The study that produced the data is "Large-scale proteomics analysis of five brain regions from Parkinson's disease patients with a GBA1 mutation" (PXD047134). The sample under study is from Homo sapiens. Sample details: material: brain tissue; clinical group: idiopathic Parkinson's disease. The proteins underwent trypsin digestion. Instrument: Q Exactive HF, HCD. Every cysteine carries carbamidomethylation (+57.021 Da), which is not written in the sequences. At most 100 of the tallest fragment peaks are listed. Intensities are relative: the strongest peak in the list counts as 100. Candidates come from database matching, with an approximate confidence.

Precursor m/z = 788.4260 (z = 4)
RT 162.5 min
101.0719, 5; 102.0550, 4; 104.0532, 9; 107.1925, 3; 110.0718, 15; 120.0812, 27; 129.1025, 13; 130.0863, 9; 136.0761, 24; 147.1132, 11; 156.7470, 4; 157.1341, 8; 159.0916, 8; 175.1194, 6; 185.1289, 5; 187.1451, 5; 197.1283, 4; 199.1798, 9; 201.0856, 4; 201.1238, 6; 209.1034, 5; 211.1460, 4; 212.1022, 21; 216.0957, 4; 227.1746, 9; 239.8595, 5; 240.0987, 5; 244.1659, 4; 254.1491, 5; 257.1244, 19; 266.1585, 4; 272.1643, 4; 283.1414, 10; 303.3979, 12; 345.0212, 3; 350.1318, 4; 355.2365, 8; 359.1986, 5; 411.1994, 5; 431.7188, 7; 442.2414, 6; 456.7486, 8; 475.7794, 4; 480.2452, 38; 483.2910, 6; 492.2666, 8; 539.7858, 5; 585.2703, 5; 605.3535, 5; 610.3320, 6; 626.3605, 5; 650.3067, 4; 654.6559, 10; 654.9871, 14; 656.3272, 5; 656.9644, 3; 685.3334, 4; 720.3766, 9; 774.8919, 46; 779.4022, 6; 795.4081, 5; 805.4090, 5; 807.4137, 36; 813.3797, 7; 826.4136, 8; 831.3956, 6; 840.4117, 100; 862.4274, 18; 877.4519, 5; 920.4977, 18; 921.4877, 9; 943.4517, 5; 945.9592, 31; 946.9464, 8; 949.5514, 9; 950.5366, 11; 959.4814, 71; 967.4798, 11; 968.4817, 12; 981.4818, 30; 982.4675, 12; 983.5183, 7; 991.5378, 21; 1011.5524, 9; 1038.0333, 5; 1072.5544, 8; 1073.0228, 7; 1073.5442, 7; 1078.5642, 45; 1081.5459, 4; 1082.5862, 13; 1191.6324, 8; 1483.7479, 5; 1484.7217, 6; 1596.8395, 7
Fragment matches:
m/z 147.1132: y(1) +K
m/z 862.4274: y(7)
m/z 431.7188: y(7)²⁺
m/z 959.4814: y(8) +P
m/z 480.2452: y(8)²⁺
m/z 1072.5544: y(9) +L
m/z 227.1746: b(2) +LI
m/z 355.2365: b(3) +Q
m/z 483.2910: b(4) +Q
m/z 983.5183: b(18)²⁺
m/z 129.1025: y(1)-H2O
m/z 130.0863: y(1)-NH3
m/z 1011.5524: y(18)-H2O²⁺
m/z 199.1798: a(2)
m/z 411.1994: internal-PQNA
m/z 101.0719: imm(Q)
m/z 102.0550: imm(E)
m/z 104.0532: imm(M)
m/z 120.0812: imm(F)
Best hit: LIQQPQNASMFVNRPALGILPPENFVEK - very likely
Mods: none
Explained intensity: 25%
Source protein: 4-aminobutyrate aminotransferase, mitochondrial (ABAT, P80404)
Organism: Homo sapiens
Neutral mass: 3149.675 Da
Order taken from the database: P5-G18, P22-E27